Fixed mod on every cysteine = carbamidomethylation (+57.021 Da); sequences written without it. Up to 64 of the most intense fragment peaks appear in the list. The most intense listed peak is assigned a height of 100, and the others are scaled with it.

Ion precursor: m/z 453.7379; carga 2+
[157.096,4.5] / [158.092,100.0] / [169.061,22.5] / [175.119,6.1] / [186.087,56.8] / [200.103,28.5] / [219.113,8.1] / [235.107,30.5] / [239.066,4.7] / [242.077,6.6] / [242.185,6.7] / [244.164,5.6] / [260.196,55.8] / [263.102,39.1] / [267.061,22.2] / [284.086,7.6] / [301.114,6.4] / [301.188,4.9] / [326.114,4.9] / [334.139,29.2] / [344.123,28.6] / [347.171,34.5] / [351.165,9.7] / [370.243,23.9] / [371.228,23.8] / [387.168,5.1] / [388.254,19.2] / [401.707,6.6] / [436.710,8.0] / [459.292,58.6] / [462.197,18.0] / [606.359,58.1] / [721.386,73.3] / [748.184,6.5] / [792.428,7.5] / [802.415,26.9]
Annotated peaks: 158.092 a2; 721.386 y6; 459.292 y4; 606.359 y5; 186.087 b2; 260.196 y2; 263.102 int. DF; 347.171 int. FAQ; 235.107 int. DF-CO; 334.139 int. ADF; 200.103 int. AQ; 370.243 y3-H2O; 371.228 y3-NH3; 169.061 b2-NH3; 388.254 y3; 462.197 int. DFAQ; 219.113 int. FA; 284.086 b3-NH3; 792.428 y7; 242.185 y2-H2O; 301.114 b3
Likeliest peptide: NADFAQLK, probability 99%
Modifications: none | Elemental formula: C40H63N11O13 | Error: +0.6 ppm | Share of listed intensity explained: 82% | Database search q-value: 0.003 | Neutral mass: 905.461 Da | Order not fixed by the main ion series: L7-K8

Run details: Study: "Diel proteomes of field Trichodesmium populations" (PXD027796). Conditions of this sample: organism: Trichodesmium; material: colonies of mixed morphology; setting: open ocean surface, subtropical Atlantic; extract: SDS protein extract, tryptic digest. The protease used was trypsin. Instrument: Q Exactive HF.